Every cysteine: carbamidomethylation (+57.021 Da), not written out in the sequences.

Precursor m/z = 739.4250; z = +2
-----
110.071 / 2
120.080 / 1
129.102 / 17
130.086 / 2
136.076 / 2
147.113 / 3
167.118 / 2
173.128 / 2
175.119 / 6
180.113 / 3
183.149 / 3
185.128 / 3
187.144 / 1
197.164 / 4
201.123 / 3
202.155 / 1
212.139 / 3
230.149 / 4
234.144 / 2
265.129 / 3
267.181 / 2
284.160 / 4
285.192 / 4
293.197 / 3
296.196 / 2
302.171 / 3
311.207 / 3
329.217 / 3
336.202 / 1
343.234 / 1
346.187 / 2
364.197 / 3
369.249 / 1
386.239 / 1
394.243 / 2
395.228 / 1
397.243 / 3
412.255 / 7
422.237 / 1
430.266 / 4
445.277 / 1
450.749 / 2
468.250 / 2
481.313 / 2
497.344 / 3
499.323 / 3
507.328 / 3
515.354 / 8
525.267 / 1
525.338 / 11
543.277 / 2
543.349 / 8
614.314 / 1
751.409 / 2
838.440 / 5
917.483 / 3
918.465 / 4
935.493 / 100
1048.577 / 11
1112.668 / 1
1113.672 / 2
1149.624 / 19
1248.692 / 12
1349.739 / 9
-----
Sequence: KTVTIPSGSTLAFR (almost certain)
Modifications: none
Elemental formula: C66H112N18O20
Calculated mass: 1476.8300 Da
Precursor error: +3.7 ppm
Intensity explained: 73%
Cleavages seen: 8 of 13
From protein: Gasdermin-D (GSDMD, P57764)
Protein positions: 204-217
Precursor neutral mass: 1476.835 Da
Labelled peaks: 120.080 = imm(F), 173.128 = internal-TV-CO, 175.119 = y1, 185.128 = internal-LA, 201.123 = internal-TV, 202.155 = a2, 212.139 = b2-H2O, 230.149 = b2, 284.160 = internal-TVT-H2O, 302.171 = internal-TVT, 311.207 = b3-H2O, 329.217 = b3, 412.255 = b4-H2O, 430.266 = b4, 468.250 = y9 2+, 515.354 = a5, 525.338 = b5-H2O, 543.277 = internal-PSGSTL, 543.349 = b5, 751.409 = y7, 838.440 = y8, 917.483 = y9-H2O, 918.465 = y9-NH3, 935.493 = y9, 1048.577 = y10, 1149.624 = y11, 1248.692 = y12, 1349.739 = y13

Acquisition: Source species: Homo sapiens. The proteins were cleaved with trypsin. For these spectra the fragmentation method was HCD.